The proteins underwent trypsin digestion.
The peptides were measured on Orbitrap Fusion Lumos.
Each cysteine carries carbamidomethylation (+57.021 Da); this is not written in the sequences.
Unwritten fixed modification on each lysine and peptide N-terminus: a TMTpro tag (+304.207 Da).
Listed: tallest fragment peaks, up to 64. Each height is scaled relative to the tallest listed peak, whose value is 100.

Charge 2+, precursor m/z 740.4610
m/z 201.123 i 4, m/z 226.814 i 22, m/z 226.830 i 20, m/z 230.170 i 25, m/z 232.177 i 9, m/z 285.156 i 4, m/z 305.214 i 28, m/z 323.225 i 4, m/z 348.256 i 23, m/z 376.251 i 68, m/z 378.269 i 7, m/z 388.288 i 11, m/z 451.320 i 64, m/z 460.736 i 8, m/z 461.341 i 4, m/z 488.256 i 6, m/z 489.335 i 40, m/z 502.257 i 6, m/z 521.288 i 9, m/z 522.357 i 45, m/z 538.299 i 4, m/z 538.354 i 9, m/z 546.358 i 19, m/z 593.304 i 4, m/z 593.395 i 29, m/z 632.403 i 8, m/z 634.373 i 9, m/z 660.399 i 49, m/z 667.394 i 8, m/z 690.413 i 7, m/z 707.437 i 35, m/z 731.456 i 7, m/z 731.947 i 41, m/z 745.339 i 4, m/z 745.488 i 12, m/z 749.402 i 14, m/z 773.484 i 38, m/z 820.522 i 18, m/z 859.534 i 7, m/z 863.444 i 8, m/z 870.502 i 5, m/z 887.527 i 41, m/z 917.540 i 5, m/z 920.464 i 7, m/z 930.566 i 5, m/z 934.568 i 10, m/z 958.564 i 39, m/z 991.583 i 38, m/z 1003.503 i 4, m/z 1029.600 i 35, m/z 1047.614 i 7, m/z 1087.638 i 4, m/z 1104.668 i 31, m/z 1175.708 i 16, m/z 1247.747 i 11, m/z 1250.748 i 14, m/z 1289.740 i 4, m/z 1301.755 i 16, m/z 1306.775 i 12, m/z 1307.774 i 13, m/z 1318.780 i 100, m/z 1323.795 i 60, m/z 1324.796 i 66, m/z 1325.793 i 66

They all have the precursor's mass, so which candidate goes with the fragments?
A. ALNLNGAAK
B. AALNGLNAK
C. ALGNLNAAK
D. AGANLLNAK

Answer: C

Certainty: 0.99
Peak labels: 285.156: int. LGN, 305.214: tag ion, 348.256: a1, 376.251: b1, 451.320: y1, 461.341: a2, 489.335: b2, 522.357: y2, 546.358: b3, 593.395: y3, 632.403: a4, 660.399: b4, 690.413: y4-NH3, 707.437: y4, 731.456: p-H2O++, 731.947: p-NH3++, 745.488: a5, 773.484: b5, 820.522: y5, 859.534: a6, 870.502: b6-NH3, 887.527: b6, 917.540: y6-NH3, 930.566: a7, 934.568: y6, 958.564: b7, 991.583: y7, 1029.600: b8, 1087.638: y8-NH3, 1104.668: y8